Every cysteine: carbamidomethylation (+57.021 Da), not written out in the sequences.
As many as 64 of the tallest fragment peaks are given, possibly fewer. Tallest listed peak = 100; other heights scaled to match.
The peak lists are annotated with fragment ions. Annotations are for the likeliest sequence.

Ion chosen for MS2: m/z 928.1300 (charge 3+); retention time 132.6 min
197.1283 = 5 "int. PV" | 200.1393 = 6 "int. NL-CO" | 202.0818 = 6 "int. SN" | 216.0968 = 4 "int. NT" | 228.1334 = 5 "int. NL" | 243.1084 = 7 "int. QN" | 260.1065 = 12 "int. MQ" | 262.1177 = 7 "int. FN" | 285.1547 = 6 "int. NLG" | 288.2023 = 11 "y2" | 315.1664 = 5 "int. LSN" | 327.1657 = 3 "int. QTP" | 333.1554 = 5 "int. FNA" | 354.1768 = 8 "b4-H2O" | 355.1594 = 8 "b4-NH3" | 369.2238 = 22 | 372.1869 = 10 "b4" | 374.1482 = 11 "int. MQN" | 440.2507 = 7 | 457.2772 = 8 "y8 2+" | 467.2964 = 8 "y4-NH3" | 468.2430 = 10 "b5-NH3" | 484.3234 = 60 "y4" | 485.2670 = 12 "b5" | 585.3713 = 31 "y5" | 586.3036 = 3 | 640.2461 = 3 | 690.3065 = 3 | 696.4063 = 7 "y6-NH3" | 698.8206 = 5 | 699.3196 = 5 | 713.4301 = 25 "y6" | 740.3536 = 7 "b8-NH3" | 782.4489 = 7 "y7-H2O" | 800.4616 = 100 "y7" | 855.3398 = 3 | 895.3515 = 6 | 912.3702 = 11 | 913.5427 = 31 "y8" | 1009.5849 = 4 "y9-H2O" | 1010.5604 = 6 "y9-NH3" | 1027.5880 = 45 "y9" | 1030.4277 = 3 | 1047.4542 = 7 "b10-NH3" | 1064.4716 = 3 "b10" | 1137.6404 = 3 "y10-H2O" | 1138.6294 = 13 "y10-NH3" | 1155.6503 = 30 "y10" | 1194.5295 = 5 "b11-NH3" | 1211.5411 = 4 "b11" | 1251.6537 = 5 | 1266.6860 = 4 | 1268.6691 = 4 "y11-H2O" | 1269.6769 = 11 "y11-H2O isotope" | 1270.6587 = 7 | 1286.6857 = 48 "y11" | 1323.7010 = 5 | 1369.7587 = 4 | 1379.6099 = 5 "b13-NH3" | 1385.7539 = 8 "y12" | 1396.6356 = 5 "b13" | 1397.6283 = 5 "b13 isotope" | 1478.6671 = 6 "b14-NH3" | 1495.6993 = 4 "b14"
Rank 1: GLSNLGNTCFFNAVMQNLSQTPVLR via the M+1 peak
Reliability: highly likely, 85%
Other contenders: none
Formula: C120H193N35O37S2
Monoisotopic mass: 2780.3738 Da
Bonds covered: 14 of 24
Taxon: Homo sapiens
Observed mass: 2781.368 Da (M+1 peak)
Stretches of unproven order: G1-N4, G6-F10, N12-A13, P22-V23, L24-R25

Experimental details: The sample is from Homo sapiens. The sample: material: cultured cells; fraction: HILIC fraction 13. The enzyme used for digestion was trypsin. The technique used to fragment the peptides was HCD.